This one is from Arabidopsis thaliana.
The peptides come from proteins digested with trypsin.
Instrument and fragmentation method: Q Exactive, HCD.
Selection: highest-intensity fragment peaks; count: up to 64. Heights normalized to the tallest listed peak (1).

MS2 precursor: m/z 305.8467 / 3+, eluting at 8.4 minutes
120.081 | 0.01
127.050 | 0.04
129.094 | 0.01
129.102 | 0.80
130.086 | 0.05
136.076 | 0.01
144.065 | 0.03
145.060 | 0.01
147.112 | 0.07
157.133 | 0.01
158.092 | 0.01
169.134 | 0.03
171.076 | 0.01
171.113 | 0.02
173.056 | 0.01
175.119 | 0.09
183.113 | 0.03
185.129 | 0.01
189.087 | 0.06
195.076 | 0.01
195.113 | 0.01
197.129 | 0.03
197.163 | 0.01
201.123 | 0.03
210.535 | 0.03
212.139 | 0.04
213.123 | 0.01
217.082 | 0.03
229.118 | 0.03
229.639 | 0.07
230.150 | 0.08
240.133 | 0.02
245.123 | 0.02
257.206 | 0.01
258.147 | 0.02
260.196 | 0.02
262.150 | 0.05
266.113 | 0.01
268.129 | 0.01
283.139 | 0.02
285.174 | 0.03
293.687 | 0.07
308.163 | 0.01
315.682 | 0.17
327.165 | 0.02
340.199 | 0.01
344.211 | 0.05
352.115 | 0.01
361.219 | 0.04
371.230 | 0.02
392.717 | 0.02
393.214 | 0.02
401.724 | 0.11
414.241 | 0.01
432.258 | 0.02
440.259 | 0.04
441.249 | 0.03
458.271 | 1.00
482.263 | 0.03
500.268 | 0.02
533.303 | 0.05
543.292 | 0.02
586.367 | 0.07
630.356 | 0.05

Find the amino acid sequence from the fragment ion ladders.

Precursor neutral mass is 914.518 Da (m/z 305.8467, charge state 3+).

y ladder, read from the C-terminal end, beginning with water plus a proton (19.018):
y1 175.119: +156.101 = R
y2 262.150: +87.031 = S
y3 361.219: +99.069 = V
y4 458.271: +97.052 = P
y5 586.367: +128.096 = K
Final y -> MH+: 329.16 = a gap, not read here

Reading, N- to C-terminus: (329.16 Da)KPVSR (unresolved stretches are given as masses).

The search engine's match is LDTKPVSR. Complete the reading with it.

329.16: LDT, 329.159 by calculation
Total: 914.519 Da calculated, 914.518 Da from the precursor.

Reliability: 0.99
Assigned peaks: {"175.12": "y1", "262.15": "y2", "361.22": "y3", "458.27": "y4", "229.64": "y4(2+)", "586.37": "y5", "293.69": "y5(2+)", "344.21": "y6(2+)", "401.72": "y7(2+)", "229.12": "b2", "158.09": "y1-NH3", "245.12": "y2-NH3", "440.26": "y4-H2O", "441.25": "y4-NH3", "285.17": "y5-NH3(2+)", "392.72": "y7-H2O(2+)", "393.21": "y7-NH3(2+)", "201.12": "a2", "169.13": "internal-PV-CO", "189.09": "internal-DT-CO", "197.13": "internal-PV", "212.14": "internal-TK-H2O", "217.08": "internal-DT", "230.15": "internal-TK"}